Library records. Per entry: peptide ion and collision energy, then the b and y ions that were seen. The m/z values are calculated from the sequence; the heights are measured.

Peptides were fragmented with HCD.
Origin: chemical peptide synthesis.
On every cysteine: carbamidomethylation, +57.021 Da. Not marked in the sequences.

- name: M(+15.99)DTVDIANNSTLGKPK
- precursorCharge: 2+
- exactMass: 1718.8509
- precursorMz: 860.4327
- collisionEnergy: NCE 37
147.113 / 8 [y1]
244.166 / 52 [y2]
263.070 / 100 [b2]
364.117 / 38 [b3]
372.261 / 10 [y3]
429.282 / 22 [y4]
463.186 / 3 [b4]
542.366 / 12 [y5]
578.213 / 19 [b5]
643.414 / 5 [y6]
691.297 / 2 [b6]
730.446 / 6 [y7]
762.334 / 1 [b7]
844.489 / 9 [y8]
958.532 / 17 [y9]
1029.569 / 36 [y10]
1142.653 / 13 [y11]
1257.680 / 24 [y12]
1356.748 / 6 [y13]
1457.796 / 3 [y14]
1572.823 / 1 [y15]
END

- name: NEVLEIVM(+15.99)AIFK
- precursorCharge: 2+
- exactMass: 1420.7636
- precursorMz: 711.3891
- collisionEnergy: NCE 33
147.113 / 6 [y1]
244.093 / 100 [b2]
294.181 / 16 [y2]
343.161 / 72 [b3]
407.265 / 6 [y3]
456.245 / 5 [b4]
478.302 / 10 [y4]
585.288 / 5 [b5]
625.338 / 11 [y5]
698.372 / 1 [b6]
724.406 / 17 [y6]
837.490 / 14 [y7]
966.533 / 22 [y8]
1079.617 / 22 [y9]
1178.685 / 8 [y10]
END

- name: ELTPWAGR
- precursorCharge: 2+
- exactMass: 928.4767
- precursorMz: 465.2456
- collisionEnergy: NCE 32
175.119 / 5 [y1]
232.140 / 8 [y2]
243.134 / 16 [b2]
245.132 / 1 [y4(2+)]
293.658 / 58 [y5(2+)]
303.178 / 25 [y3]
344.182 / 8 [b3]
489.257 / 34 [y4]
586.310 / 100 [y5]
687.357 / 25 [y6]
800.441 / 1 [y7]
END

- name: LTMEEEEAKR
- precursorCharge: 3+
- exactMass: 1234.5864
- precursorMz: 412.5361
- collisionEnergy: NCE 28
175.119 / 14 [y1]
187.629 / 1 [y3(2+)]
215.139 / 25 [b2]
303.214 / 5 [y2]
316.672 / 1 [y5(2+)]
374.251 / 13 [y3]
381.193 / 12 [y6(2+)]
445.714 / 32 [y7(2+)]
503.294 / 17 [y4]
511.235 / 100 [y8(2+)]
561.758 / 75 [y9(2+)]
632.336 / 25 [y5]
761.379 / 57 [y6]
890.421 / 63 [y7]
1021.462 / 2 [y8]
END

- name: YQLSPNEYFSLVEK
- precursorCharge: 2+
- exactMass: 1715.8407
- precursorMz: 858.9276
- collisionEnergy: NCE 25
147.113 / 4 [y1]
276.155 / 11 [y2]
292.129 / 100 [b2]
375.224 / 10 [y3]
405.213 / 30 [b3]
488.308 / 3 [y4]
492.245 / 22 [b4]
575.340 / 9 [y5]
613.309 / 17 [y10(2+)]
656.825 / 7 [y11(2+)]
713.367 / 3 [y12(2+)]
722.408 / 7 [y6]
777.396 / 4 [y13(2+)]
832.384 / 3 [b7]
885.472 / 8 [y7]
995.447 / 2 [b8]
1014.514 / 4 [y8]
1128.557 / 4 [y9]
1142.515 / 2 [b9]
1225.610 / 93 [y10]
1229.547 / 2 [b10]
1312.642 / 62 [y11]
1342.631 / 3 [b11]
1425.726 / 65 [y12]
1441.700 / 3 [b12]
END

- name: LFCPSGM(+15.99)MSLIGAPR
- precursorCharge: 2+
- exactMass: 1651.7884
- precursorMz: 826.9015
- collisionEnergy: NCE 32
175.119 / 24 [y1]
261.160 / 51 [b2]
272.172 / 37 [y2]
343.209 / 6 [y3]
400.230 / 53 [y4]
421.190 / 30 [b3]
513.314 / 23 [y5]
616.810 / 39 [y12(2+)]
626.398 / 9 [y6]
696.825 / 40 [y13(2+)]
713.430 / 34 [y7]
844.471 / 30 [y8]
1048.528 / 19 [y10]
1135.560 / 21 [y11]
1232.613 / 100 [y12]
1392.643 / 7 [y13]
END

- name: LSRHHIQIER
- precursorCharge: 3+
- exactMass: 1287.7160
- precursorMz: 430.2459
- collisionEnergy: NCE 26
175.119 / 21 [y1]
247.645 / 1 [b4(2+)]
304.162 / 5 [y2]
316.175 / 52 [b5(2+)]
329.698 / 9 [y5(2+)]
357.224 / 12 [b3]
372.717 / 28 [b6(2+)]
398.227 / 44 [y6(2+)]
417.246 / 30 [y3]
436.746 / 17 [b7(2+)]
466.757 / 8 [y7(2+)]
493.288 / 6 [b8(2+)]
494.283 / 40 [b4]
544.807 / 9 [y8(2+)]
545.304 / 100 [y4]
557.809 / 9 [b9(2+)]
588.323 / 38 [y9(2+)]
631.342 / 55 [b5]
658.388 / 41 [y5]
744.426 / 5 [b6]
795.447 / 4 [y6]
END

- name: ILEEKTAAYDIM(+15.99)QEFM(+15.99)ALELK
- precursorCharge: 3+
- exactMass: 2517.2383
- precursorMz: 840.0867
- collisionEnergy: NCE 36
147.113 / 68 [y1]
227.175 / 82 [b2]
260.197 / 93 [y2]
356.218 / 32 [b3]
389.239 / 45 [y3]
485.261 / 29 [b4]
502.324 / 37 [y4]
567.787 / 23 [b10(2+)]
573.361 / 62 [y5]
613.356 / 20 [b5]
714.403 / 32 [b6]
720.396 / 29 [y6]
785.440 / 22 [b7]
856.477 / 33 [b8]
867.464 / 56 [y7]
996.507 / 39 [y8]
1019.541 / 16 [b9]
1124.566 / 30 [y9]
1134.568 / 100 [b10]
1247.652 / 18 [b11]
1271.601 / 6 [y10]
END